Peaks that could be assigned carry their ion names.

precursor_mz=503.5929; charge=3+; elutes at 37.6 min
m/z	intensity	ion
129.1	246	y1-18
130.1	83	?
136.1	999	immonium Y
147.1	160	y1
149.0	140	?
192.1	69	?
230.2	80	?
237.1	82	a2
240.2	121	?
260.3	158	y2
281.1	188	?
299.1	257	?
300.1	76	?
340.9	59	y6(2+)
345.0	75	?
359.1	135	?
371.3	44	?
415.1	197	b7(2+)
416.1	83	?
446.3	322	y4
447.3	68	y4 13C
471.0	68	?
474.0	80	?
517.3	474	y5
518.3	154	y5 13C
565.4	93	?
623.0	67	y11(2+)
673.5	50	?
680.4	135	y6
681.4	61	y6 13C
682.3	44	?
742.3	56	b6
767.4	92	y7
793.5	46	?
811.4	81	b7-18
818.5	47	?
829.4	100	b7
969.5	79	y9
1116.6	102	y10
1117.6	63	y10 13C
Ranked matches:
* YTKFSDSYASVIK (99%)
Modifications: none | Elemental formula: C70H105N15O22 | Calculated monoisotopic mass: 1507.7559 Da | Error: +0.7 ppm | Explained intensity: 68% | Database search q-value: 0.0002 | Source protein: CTP synthase 1 (CTPS1, P17812) | Residues: 307-319 | Taxon: Homo sapiens | Order not shown by the fragments: Y1-T2, S5-D6, S10-V11

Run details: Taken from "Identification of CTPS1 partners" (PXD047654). Sample origin: Homo sapiens. The sample: strain: HEK293T; material: cells; extract: GFP-Trap immunoprecipitate, on-bead tryptic digest. Digestion was done with trypsin. Spectra from Orbitrap Fusion, fragmentation method HCD. Fragment masses are of low resolution, good to about 0.5 m/z.